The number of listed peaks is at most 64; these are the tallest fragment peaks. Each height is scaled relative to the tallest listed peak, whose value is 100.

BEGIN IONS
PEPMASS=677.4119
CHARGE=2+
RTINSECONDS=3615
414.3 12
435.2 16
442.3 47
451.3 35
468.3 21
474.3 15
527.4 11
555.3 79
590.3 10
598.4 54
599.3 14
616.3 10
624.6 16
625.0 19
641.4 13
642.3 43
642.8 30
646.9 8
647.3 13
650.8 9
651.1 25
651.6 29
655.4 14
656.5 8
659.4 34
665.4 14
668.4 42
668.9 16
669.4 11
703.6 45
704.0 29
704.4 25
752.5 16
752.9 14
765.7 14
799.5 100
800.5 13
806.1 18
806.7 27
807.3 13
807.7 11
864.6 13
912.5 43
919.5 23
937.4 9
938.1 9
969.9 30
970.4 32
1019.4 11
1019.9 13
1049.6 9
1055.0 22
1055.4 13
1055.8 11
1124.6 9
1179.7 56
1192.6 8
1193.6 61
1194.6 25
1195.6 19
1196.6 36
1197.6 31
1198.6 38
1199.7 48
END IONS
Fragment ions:
y7 799.5
y8 +I 912.5
b1 +(+304.21)-H 442.3
b2 +I 555.3
b5 +PIV 864.6
b8 +TVD 1179.7
a1 414.3
a2 527.4
p-18^2 668.4
y7 M+1 800.5
Possible peptides: {"(+304.21)-HIPIVTVDR": 0.98}
PTMs: a TMTpro tag on the N-terminus
Elemental formula: C55[13C]7H105N15[15N]2O16
Theoretical neutral mass: 1352.8101 Da
Matched intensity: 27%
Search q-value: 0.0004
Protein's organism: Streptomyces formicae
Observed mass: 1352.809 Da

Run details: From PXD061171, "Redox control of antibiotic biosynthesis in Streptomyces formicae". The sample material stems from Streptomyces formicae. The proteins had been digested by trypsin. Peptides were fragmented with CID and the spectra were recorded on Orbitrap Eclipse. Fragments were measured at unit resolution, so match them within 0.5 m/z.